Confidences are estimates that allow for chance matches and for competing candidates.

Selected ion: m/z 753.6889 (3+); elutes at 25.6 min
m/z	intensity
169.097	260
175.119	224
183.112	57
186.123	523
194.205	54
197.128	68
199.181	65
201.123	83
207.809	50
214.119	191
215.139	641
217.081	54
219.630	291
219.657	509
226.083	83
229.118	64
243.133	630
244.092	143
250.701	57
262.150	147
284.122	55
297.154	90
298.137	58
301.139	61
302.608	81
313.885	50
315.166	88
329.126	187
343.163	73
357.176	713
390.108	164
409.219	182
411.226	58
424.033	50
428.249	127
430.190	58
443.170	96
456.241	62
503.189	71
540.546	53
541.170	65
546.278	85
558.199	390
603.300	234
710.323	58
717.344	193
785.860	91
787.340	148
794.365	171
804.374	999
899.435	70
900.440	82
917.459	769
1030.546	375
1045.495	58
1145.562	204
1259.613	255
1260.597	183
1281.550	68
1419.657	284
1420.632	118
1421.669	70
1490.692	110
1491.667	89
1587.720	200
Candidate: LENVTDPAC(cam)NDIISNGHFSR
Posterior probability: 99%
Modified residues: carbamidomethylation on C9; Calculated monoisotopic mass: 2258.0386 Da; Error: +2.8 ppm; Intensity explained: 82%; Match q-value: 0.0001; Protein match: F-box protein DAS1 (DAS1, P47005); Measured neutral mass: 2258.045 Da
What each peak is:
169.097  internal PA
175.119  y1
183.112  internal VT-H2O
186.123  internal NV-CO
201.123  internal VT
214.119  internal NV
215.139  a2
217.081  internal TD
226.083  internal EN-H2O
229.118  internal DI
243.133  b2
244.092  internal EN
262.150  y2
284.122  internal DPA
297.154  internal NVT-H2O
315.166  internal NVT
329.126  internal PAC(cam)
343.163  internal ENV
357.176  b3
390.108  internal C(cam)ND
409.219  y3
428.249  a4
430.190  internal NVTD
443.170  internal PAC(cam)N
456.241  b4
503.189  internal C(cam)NDI
546.278  y4
558.199  internal PAC(cam)ND
603.300  y5
710.323  y12(2+)
717.344  y6
785.860  y14-NH3(2+)
787.340  y7-NH3
794.365  y14(2+)
804.374  y7
899.435  y8-H2O
900.440  y8-NH3
917.459  y8
1030.546  y9
1145.562  y10
1259.613  y11
1419.657  y12
1490.692  y13
1587.720  y14

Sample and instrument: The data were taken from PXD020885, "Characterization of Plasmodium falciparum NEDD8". Species: Saccharomyces cerevisiae. enzyme=trypsin. MS2 spectra: HCD, acquired on Q Exactive HF.